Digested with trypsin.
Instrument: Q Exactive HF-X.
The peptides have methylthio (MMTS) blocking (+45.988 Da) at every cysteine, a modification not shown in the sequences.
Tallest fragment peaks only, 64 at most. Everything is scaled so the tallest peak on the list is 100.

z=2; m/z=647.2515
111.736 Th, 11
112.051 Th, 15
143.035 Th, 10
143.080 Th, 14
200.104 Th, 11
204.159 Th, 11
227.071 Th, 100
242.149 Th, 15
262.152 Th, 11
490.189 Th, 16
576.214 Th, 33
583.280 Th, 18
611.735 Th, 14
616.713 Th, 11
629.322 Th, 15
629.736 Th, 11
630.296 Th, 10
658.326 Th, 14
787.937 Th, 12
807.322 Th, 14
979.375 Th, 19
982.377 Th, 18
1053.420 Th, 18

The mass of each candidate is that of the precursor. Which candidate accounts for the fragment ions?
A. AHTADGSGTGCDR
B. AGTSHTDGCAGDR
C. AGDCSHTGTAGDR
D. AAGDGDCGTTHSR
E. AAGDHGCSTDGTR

Final answer: D, AAGDGDCGTTHSR.

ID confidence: 0.99
Fragment annotation: 262.15 y2 +SR, 658.33 y6, 807.32 y7 +C, 979.38 y9 +GD, 490.19 y9^2, 576.21 y11^2 +GD, 611.74 y12^2 +A, 143.08 b2 +AA, 200.10 b3 +G